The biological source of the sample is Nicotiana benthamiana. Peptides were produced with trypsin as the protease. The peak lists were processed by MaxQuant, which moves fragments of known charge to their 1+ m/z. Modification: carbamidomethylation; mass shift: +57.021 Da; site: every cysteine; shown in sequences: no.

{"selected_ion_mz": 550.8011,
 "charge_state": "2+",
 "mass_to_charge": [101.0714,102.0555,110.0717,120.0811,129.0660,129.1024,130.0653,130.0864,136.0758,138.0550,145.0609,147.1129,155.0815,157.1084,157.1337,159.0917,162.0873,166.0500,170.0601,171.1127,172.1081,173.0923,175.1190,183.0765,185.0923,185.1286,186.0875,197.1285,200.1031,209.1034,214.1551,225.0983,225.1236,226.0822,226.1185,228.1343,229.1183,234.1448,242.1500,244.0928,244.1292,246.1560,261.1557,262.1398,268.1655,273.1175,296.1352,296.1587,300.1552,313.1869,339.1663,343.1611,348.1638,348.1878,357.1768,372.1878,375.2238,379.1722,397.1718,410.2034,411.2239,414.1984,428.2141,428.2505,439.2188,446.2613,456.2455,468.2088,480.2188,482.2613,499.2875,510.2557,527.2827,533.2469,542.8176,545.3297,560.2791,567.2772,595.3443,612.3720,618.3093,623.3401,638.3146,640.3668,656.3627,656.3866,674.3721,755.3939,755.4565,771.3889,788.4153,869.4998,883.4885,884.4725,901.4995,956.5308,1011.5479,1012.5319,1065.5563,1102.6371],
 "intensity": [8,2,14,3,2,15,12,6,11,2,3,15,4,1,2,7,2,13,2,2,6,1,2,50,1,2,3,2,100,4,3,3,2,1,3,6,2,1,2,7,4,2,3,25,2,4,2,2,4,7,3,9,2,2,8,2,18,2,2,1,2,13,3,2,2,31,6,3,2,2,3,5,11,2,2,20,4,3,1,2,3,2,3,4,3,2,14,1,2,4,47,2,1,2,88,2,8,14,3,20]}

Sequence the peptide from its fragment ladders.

For precursor m/z 550.8011 and charge 2+: neutral mass 1099.588 Da.

y ions: C-terminus first, starting mass water plus a proton (19.018):
y1 147.1129: +128.0951 = K
y2 262.1398: +115.0269 = D
y3 375.2238: +113.0840 = L/I
y4 446.2613: +71.0375 = A
y5 545.3297: +99.0684 = V
y6 674.3721: +129.0424 = E
y7 788.4153: +114.0432 = N
y8 901.4995: +113.0842 = L/I
From the final y ion to the whole peptide (MH+): 199.10 = a mass that would fit A + Q

b series, N-terminal residue first, counted from a proton (1.007):
b2 200.1031: +199.0958 = a mass that would fit A + Q
b3 313.1869: +113.0838 = L/I

Together the steps give <199.0958>LNEVALDK, with each open stretch written as its mass. Mass does not tell L from I, so L stands for either.

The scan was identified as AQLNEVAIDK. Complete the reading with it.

- AQ: calculated 199.096, observed 199.0958
The whole peptide comes to 1099.587 Da, against 1099.588 measured.

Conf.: near certain
Peaks accounted for:
200.1031  b2
901.4995  y8
183.0765  b2-NH3
788.4153  y7
446.2613  y4
262.1398  y2
545.3297  y5
375.2238  y3
147.1129  y1
129.1024  y1-H2O
1012.5319  y9-NH3
674.3721  y6
414.1984  internal NEVA
343.1611  internal NEV
357.1768  internal LNE
1011.5479  y9-H2O
101.0714  immonium Q
244.0928  internal NE
313.1869  b3
130.0864  y1-NH3
228.1343  internal LN
456.2455  internal LNEV
172.1081  a2
244.1292  y2-H2O
771.3889  y7-NH3
300.1552  internal EVA
638.3146  b6-NH3
339.1663  internal LNE-H2O
656.3627  y6-H2O
214.1551  internal QL-CO
102.0555  immonium E
884.4725  y8-NH3
185.1286  internal AI
229.1183  internal EV
296.1587  b3-NH3
157.1337  internal AI-CO
242.1500  internal QL
171.1127  internal VA
428.2505  y4-H2O
226.0822  internal NE-H2O
883.4885  y8-H2O
410.2034  b4-NH3